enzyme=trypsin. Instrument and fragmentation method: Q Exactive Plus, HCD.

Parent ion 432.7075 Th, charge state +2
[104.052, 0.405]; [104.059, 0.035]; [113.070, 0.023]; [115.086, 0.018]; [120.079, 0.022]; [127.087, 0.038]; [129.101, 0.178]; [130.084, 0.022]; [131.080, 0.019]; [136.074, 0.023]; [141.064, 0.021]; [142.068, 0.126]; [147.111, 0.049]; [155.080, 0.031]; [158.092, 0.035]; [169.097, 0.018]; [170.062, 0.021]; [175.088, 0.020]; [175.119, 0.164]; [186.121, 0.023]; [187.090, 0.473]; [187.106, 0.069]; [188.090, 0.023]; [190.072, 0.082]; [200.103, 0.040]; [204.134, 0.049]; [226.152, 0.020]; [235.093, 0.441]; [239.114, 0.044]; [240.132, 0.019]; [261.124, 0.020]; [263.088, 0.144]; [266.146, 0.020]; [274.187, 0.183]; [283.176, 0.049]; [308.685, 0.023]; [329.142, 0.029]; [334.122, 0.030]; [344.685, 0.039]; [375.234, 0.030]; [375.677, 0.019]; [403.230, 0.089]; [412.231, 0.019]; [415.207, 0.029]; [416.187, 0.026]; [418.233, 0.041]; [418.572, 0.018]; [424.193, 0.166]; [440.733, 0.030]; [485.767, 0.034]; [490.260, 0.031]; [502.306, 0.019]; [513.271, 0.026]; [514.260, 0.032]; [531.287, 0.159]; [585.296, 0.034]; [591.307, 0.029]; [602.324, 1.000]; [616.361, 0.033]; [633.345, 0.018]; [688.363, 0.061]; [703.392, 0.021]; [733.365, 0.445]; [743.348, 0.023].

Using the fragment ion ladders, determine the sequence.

The uncharged mass of the precursor at m/z 432.7075 (2+) is 863.400 Da.

y-ion series, C-terminus onward, starting at 19.018 (water plus a proton):
y1 175.119: +156.101 = R
y2 274.187: +99.068 = V
y3 403.230: +129.043 = E
y4 531.287: +128.057 = Q
y5 602.324: +71.037 = A
y6 733.365: +131.041 = M
Step from the final y ion to the whole peptide (MH+): 131.04 = M

b series, N-terminal end first, starting from the mass of a proton (1.007):
b2 263.088: +262.081 = a gap (could be D + F, or D + M(+15.99), or M + M, in either order)
b3 334.122: +71.034 = A

matched_peptide = MMAQEVR; calculated_mass = 863.399 Da.

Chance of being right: 99%
Assignments:
- Imm-M, 104.052
- y1-17, 158.092
- y1, 175.119
- internal AQ, 200.103
- a2, 235.093
- b2, 263.088
- y4^2, 266.146
- y2, 274.187
- internal AQE, 329.142
- b3, 334.122
- y3, 403.230
- precursor-17^2, 424.193
- y4-17, 514.260
- y4, 531.287
- y5-17, 585.296
- y5, 602.324
- y6, 733.365